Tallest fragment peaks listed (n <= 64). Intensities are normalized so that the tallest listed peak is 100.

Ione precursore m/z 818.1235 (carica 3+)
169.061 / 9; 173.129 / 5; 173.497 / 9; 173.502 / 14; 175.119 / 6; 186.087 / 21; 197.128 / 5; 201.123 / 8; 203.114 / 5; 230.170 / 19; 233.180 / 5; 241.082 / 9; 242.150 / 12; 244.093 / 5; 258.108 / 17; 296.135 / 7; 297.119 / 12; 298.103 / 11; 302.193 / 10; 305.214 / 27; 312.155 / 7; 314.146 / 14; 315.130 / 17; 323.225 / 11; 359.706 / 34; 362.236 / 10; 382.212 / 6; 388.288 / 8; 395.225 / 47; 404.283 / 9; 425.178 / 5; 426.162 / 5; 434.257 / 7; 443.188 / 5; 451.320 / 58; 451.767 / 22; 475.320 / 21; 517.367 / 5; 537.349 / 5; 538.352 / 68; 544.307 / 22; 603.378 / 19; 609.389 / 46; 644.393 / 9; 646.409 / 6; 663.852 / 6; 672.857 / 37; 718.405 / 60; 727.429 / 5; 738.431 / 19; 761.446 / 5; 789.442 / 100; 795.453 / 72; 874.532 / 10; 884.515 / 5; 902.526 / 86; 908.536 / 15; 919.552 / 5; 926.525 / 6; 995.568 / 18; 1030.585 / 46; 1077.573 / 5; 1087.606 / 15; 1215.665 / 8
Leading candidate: [+304.2071]-GLQDALQGQELSLGEASK[+304.2071]
Match probability: 99%
Competing matches: none
Chemical formula: C93[13C]14H180N24[15N]4O36 | Precursor mass error: +0.8 ppm | Share of listed intensity explained: 67% | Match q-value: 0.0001
Fragment annotation: 789.442 is b5, 902.526 is b6, 795.453 is y5, 538.352 is y2, 718.405 is b4, 451.320 is y1, 1030.585 is b7, 609.389 is y3, 305.214 is cleaved tag, 475.320 is b2, 186.087 is internal QG, 603.378 is b3, 738.431 is y4, 995.568 is y7, 315.130 is internal QDA, 258.108 is internal QE, 908.536 is y6, 1087.606 is b8, 314.146 is internal QGQ, 242.150 is internal LQ, 362.236 is b1, 874.532 is a6, 1215.665 is b9, 201.123 is internal LS, 244.093 is internal QD, 443.188 is internal QGQE, 173.129 is internal LS-CO, 761.446 is a5, 884.515 is b6-H2O

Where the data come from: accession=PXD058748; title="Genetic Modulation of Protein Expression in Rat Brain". Sample source (organism): Rattus norvegicus. Recorded for this sample: material: whole brain. Cleavage enzyme: trypsin. Peptides were fragmented with HCD and the spectra were recorded on Orbitrap Fusion.